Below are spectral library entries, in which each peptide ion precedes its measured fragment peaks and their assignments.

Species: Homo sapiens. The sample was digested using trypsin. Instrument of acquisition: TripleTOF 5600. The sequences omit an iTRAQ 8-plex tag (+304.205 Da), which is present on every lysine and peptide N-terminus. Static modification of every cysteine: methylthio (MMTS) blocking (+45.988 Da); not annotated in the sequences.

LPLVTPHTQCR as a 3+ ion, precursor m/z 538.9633
110.074	10	imm(H)
136.077	6	?
139.088	4	?
141.093	7	?
143.106	8	?
145.104	10	?
147.107	6	?
149.119	5	?
153.108	8	?
158.088	4	?
159.103	4	?
175.121	7	y(1)+
183.150	6	?
195.082	2	?
201.186	12	?
203.187	5	?
205.193	7	?
207.127	2	?
211.147	7	?
219.196	8	?
229.119	3	?
235.121	14	internal-PH
239.115	2	internal-HT
251.099	2	?
258.181	4	?
282.056	3	?
304.228	6	?
305.211	14	cleaved tag
323.221	3	?
336.641	3	y(5)-H2O++
345.229	4	?
345.648	3	y(5)++
374.245	2	?
390.298	10	a(1)+
417.294	4	?
418.294	100	b(1)+
420.242	8	?
437.263	2	?
440.274	7	?
451.315	10	?
452.176	4	y(3)+
474.261	4	?
515.352	4	b(2)+
530.309	2	?
533.208	2	?
535.234	2	?
546.354	2	?
548.302	3	?
553.224	13	y(4)+
573.335	3	?
600.447	4	a(3)+
605.333	2	?
628.433	21	b(3)+
629.422	4	?
673.244	4	y(5)-NH3+
690.283	7	y(5)+
727.494	4	b(4)+
736.372	3	?
769.320	2	y(6)-H2O+
770.342	2	?
787.331	27	y(6)+
787.425	2	?
844.364	3	?
888.382	5	y(7)+
ID confidence: 99%

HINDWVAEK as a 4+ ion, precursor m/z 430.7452
102.054	9	imm(E)
110.072	55	imm(H)
129.103	7	?
130.067	27	?
132.081	8	?
136.077	10	?
139.086	11	?
141.096	22	?
143.108	16	?
145.104	16	?
147.111	22	?
149.119	9	?
153.107	27	?
158.094	8	?
159.092	54	imm(W)
183.152	7	?
185.116	9	?
187.128	7	?
200.142	6	?
201.182	59	?
202.181	6	?
203.185	32	?
205.191	23	?
215.121	7	?
219.195	28	?
221.194	18	?
223.202	10	?
227.102	7	?
305.213	27	cleaved tag
326.969	12	?
335.199	8	b(3)++
392.240	9	?
414.275	10	a(1)+
418.288	13	?
419.253	17	?
426.285	10	?
440.270	12	?
442.264	40	?
442.272	10	b(1)+
450.320	9	?
451.318	100	y(1)+
463.765	6	?
477.269	12	?
485.759	9	b(5)++
488.251	6	?
504.349	8	?
506.283	6	?
520.319	7	?
532.332	15	?
547.335	30	?
552.358	6	?
555.351	6	b(2)+
562.341	11	y(2)-H2O+
564.384	6	?
580.357	10	y(2)+
614.306	9	?
614.314	11	?
651.391	6	y(3)+
669.395	13	b(3)+
684.391	18	?
684.401	8	?
784.419	14	?
784.430	24	b(4)+
942.508	10	?
ID confidence: 99%

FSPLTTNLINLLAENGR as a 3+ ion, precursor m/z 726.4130
141.099	12	?
145.110	14	?
158.092	12	y(1)-NH3+
175.120	27	y(1)+
185.092	16	internal-SP
199.181	12	?
200.139	28	internal-NL-CO
201.094	8	?
201.184	18	?
211.110	10	?
215.104	8	?
216.097	27	internal-TN
219.191	11	?
228.135	37	internal-NL
251.086	11	?
272.177	15	?
294.189	8	?
305.212	15	cleaved tag
309.685	10	?
312.133	8	?
318.688	8	?
329.156	9	y(3)-NH3+
341.214	28	?
346.183	45	y(3)+
424.289	10	a(1)+
425.757	8	?
451.312	10	?
452.279	49	b(1)+
458.260	15	?
475.227	30	y(4)+
511.310	14	a(2)+
521.302	52	b(2)-H2O+
524.276	8	?
533.309	7	?
539.313	52	b(2)+
546.265	100	y(5)+
548.352	14	?
589.839	31	?
659.340	74	y(6)+
660.360	15	?
690.240	13	?
702.391	8	?
721.483	8	?
749.446	53	b(4)+
772.437	40	y(7)+
806.473	6	?
832.482	11	b(5)-H2O+
850.485	17	b(5)+
868.458	8	y(8)-H2O+
869.442	15	y(8)-NH3+
886.475	81	y(8)+
897.478	5	?
933.550	18	b(6)-H2O+
951.511	10	?
952.541	7	?
982.558	8	?
997.422	5	?
999.565	29	y(9)+
1010.547	5	?
1037.611	5	?
1065.598	63	b(7)+
1178.692	16	b(8)+
1179.670	8	?
1226.702	5	y(11)+
ID confidence: 99%